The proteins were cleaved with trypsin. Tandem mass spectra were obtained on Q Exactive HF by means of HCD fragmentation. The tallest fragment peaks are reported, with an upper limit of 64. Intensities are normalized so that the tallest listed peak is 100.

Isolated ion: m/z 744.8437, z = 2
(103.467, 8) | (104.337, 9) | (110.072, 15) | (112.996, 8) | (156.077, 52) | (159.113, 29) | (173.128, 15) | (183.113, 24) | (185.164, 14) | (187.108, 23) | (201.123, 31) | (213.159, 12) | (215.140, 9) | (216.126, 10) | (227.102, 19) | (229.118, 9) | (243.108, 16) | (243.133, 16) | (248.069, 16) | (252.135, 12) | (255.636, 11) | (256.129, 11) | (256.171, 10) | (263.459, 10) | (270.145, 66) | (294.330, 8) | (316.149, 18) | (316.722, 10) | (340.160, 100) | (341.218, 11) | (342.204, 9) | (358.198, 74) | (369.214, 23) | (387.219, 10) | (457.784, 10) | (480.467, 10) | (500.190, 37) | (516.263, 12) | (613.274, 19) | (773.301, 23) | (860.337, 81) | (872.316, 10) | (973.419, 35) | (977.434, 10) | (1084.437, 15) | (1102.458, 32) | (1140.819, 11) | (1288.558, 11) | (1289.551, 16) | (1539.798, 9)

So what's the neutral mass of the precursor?
Using (m/z − 1.00728) × 2, the mass is 1487.673 Da.

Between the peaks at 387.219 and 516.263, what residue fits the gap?
The difference is 129.044, which corresponds to glutamate (E), residue mass 129.043.

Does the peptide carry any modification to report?
Modified: yes (carbamidomethylation on C8 and carbamidomethylation on C10).

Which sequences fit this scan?
#1 LSSVEISC[Carbamidomethyl]IC[Carbamidomethyl]PSH: 99%

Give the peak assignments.
imm H (110.072), y1+ (156.077), SV-CO internal (159.113), a2+ (173.128), b2-H2O+ (183.113), SV internal (187.108), b2+ (201.123), EI-CO internal (215.140), VE internal (229.118), y2+ (243.108), EI internal (243.133), SC[Carbamidomethyl] internal (248.069), b3-H2O+ (270.145), SVE internal (316.149), y3+ (340.160), VEI internal (342.204), b4-H2O+ (369.214), b4+ (387.219), y4+ (500.190), b5+ (516.263), y5+ (613.274), y6+ (773.301), y7+ (860.337), y8+ (973.419), y9-H2O+ (1084.437), y9+ (1102.458), y11+ (1288.558), y11+ 13C (1289.551)

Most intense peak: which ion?
What appears at m/z 340.160 is y3+, namely the last 3 residues (PSH), charge 1+.

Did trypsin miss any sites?
There are none.

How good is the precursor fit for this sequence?
m/z calculated: 744.8447. Resulting error: -1.3 ppm.

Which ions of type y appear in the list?
y1, y2, y3, y4, y5, y6, y7, y8, y9 and y11.